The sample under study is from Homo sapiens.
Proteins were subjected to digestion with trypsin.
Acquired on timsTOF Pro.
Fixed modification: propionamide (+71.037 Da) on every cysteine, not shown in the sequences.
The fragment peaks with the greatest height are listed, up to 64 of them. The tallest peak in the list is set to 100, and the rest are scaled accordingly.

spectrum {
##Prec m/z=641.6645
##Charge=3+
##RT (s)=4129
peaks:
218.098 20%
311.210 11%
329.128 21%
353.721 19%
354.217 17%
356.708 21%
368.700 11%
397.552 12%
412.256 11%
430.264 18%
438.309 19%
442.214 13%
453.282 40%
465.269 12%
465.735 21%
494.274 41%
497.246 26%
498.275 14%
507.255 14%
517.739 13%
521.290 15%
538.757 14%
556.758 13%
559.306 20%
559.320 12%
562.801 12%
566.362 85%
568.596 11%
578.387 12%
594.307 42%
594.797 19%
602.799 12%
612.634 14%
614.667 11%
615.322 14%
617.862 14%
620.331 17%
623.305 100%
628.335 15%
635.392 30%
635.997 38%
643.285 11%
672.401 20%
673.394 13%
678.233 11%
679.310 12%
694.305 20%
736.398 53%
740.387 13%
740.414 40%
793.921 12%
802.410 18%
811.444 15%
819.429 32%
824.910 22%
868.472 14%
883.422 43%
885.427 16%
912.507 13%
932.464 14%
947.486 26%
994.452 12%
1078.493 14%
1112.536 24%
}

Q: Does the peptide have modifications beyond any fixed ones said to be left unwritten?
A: Yes, the peptide is modified: oxidation on M11 and oxidation on M15.

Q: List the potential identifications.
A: {"AGKPVICATQM[+15.9949]LESM[+15.9949]IK": 0.99}

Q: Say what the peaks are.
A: 354.217 is b4; 368.700 is y6^2; 430.264 is y4-CH4SO; 438.309 is internal-KPVI; 442.214 is y7^2; 453.282 is b5; 494.274 is y4; 497.246 is y8-H2O^2; 559.306 is y5-CH4SO; 566.362 is b6; 594.307 is b11^2; 620.331 is precursor-CH4SO^3; 623.305 is y5; 635.997 is precursor-NH3^3; 679.310 is y11^2; 736.398 is y6; 740.414 is b7; 811.444 is b8; 819.429 is y7-CH4SO; 824.910 is y14-H2O^2; 883.422 is y7; 912.507 is b9; 947.486 is y8-CH4SO; 994.452 is y8-NH3; 1112.536 is y9

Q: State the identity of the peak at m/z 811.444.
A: The peak at m/z 811.444 is the ion b8, which here means the first 8 residues (AGKPVICA), charge 1+.

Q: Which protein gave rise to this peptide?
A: Pyruvate kinase PKM (PKM, P14618), residues 320 to 336.

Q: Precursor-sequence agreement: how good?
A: The m/z calculates to 641.6631, so the error is +2.2 ppm.